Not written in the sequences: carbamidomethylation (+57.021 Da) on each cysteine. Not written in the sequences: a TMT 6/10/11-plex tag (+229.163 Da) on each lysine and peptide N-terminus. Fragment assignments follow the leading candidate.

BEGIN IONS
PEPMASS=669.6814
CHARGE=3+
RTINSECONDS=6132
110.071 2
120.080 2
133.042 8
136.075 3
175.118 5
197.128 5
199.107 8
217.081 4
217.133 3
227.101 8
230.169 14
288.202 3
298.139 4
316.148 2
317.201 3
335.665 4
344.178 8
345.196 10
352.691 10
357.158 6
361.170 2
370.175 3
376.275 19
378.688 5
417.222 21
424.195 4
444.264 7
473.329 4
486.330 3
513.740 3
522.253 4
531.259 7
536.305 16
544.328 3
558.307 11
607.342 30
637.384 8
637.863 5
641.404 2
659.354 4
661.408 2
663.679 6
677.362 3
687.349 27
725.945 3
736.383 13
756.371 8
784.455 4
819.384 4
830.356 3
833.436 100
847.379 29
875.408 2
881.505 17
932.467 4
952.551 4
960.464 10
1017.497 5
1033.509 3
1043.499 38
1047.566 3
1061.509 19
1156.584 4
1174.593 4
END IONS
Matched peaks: 376.28 y1; 536.31 y2; 607.34 y3; 736.38 y4; 833.44 y5; 417.22 y5^2; 1047.57 y7; 345.20 b1; 444.26 b2; 558.31 b3; 687.35 b4; 847.38 b5; 960.46 b6; 1061.51 b7; 1174.59 b8; 830.36 b5-17; 1043.50 b7-18; 1156.58 b8-18; 317.20 a1; 659.35 a4; 819.38 a5; 932.47 a6; 1033.51 a7; 663.68 precursor-18^3; 199.11 internal PE-28; 227.10 internal PE; 298.14 internal PEA; 133.04 Imm-C(cam); 230.17 cleaved tag
Proposed peptide: DVNECLTIPEACK
Conf.: confident, 99%
Modifications: only the fixed ones
Chemical formula: C79[13C]8H145N19[15N]2O28S2
Precursor mass error: +0.3 ppm
Bond coverage: 12 of 12
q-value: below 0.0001
Protein: EGF-like domain-containing protein (EFEMP2, A0ABI7ZMI9)
Position in protein: 153-165
Protein's organism: Felis catus
Precursor neutral mass: 2006.022 Da

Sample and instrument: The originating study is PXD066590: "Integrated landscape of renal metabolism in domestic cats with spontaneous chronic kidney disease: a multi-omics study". The material is from Felis catus. Recorded for this sample: material: kidney cortex. The digestion used trypsin. The mass spectrometer used for acquisition was Orbitrap Fusion Lumos.